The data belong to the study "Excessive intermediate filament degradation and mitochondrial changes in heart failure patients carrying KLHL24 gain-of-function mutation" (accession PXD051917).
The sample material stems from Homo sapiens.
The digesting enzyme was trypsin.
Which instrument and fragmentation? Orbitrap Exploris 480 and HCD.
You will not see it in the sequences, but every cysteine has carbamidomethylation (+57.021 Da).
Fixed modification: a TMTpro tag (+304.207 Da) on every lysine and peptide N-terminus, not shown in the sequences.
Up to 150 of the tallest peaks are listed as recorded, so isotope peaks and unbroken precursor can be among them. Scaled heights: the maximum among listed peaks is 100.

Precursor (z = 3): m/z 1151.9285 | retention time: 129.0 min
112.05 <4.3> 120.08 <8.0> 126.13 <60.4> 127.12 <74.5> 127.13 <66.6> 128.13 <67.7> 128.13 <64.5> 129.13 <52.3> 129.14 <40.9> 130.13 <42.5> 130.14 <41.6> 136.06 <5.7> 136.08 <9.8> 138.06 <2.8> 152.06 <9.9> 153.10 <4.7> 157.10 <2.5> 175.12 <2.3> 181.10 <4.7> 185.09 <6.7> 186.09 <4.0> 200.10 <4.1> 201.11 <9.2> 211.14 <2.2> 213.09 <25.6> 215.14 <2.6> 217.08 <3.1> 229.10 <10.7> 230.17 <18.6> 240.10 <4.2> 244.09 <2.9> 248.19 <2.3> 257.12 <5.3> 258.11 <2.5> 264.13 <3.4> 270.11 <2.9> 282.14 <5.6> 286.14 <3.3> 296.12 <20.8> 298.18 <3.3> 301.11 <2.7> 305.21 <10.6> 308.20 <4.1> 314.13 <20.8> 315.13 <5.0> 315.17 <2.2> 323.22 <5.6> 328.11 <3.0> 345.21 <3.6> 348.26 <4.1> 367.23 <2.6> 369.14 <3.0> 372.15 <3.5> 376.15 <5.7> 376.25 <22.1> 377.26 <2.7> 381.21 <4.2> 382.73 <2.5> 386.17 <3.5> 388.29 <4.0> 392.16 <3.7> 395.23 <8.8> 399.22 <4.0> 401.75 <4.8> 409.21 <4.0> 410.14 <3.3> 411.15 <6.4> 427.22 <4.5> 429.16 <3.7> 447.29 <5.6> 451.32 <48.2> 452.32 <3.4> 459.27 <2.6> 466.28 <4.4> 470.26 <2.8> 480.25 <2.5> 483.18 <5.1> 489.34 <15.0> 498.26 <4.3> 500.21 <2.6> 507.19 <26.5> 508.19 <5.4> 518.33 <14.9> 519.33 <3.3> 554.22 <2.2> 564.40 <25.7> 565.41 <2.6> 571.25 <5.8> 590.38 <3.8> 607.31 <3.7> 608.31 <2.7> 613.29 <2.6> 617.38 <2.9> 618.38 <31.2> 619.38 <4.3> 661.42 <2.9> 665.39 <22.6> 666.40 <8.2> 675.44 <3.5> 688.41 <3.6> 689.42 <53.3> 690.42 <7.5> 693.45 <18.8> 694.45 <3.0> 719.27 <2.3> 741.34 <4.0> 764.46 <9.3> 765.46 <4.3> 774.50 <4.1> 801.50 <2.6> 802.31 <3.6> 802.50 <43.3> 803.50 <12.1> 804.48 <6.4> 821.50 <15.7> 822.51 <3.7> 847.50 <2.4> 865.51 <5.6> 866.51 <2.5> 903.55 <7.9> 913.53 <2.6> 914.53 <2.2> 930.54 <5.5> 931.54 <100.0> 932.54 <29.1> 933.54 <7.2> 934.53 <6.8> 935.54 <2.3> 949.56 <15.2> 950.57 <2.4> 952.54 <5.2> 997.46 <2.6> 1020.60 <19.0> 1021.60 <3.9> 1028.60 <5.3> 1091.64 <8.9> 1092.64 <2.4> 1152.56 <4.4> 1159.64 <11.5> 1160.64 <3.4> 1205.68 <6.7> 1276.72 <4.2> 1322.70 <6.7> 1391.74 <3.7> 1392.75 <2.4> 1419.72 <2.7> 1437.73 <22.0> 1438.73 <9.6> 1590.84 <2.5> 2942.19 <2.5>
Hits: {"ALEALEPMYDPDTLAQDANAAQQELK": "99%"}
Elemental formula: C138[13C]14H243N33[15N]4O51S
Calculated monoisotopic mass: 3452.7630 Da
Precursor error: +0.2 ppm
Matched intensity: 82%
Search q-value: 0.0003
Protein: General transcription factor 3C polypeptide 3 (GTF3C3, Q9Y5Q9)
Order taken from the database: P11-L14, A15-Q16
Fragment annotation:
126.13 tag reporter
127.12 tag reporter
127.13 tag reporter
128.13 tag reporter
128.13 tag reporter
129.13 tag reporter
129.14 tag reporter
130.13 tag reporter
130.14 tag reporter
136.08 imm(Y)
185.09 int. DP-CO
186.09 int. AN
200.10 int. AQ
201.11 int. PM-CO
213.09 int. DP
215.14 int. TL
217.08 int. DT
229.10 int. PM
240.10 int. QE-H2O
244.09 int. QD
257.12 int. QQ
258.11 int. QE
296.12 int. PDT-H2O
301.11 int. DAN
305.21 tag ion
314.13 int. PDT
315.13 int. AQD
328.11 int. DPD
348.26 a1
372.15 int. DANA
376.15 int. YDP
376.25 b1
377.26 b1 13C
386.17 int. QQE
392.16 int. PMY
410.14 int. MYD
427.22 int. PDTL
429.16 int. DPDT
451.32 y1
452.32 y1 13C
466.28 y5-H2O^2
489.34 b2
498.26 int. PDTLA
507.19 int. PMYD
508.19 int. PMYD 13C
564.40 y2
565.41 y2 13C
590.38 a3
618.38 b3
619.38 b3 13C
661.42 a4
675.44 y3-H2O
689.42 b4
690.42 b4 13C
693.45 y3
694.45 y3 13C
719.27 int. PMYDPD
774.50 a5
802.50 b5
803.50 b5 13C
804.48 y4-NH3
821.50 y4
822.51 y4 13C
903.55 a6
913.53 b6-H2O
931.54 b6
932.54 b6 13C
933.54 b6 13C2
949.56 y5
950.57 y5 13C
1020.60 y6
1021.60 y6 13C
1028.60 b7
1091.64 y7
1092.64 y7 13C
1159.64 b8
1160.64 b8 13C
1205.68 y8
1276.72 y9
1322.70 b9
1391.74 y10
1392.75 y10 13C
1419.72 b10-H2O
1437.73 b10
1438.73 b10 13C
1590.84 y12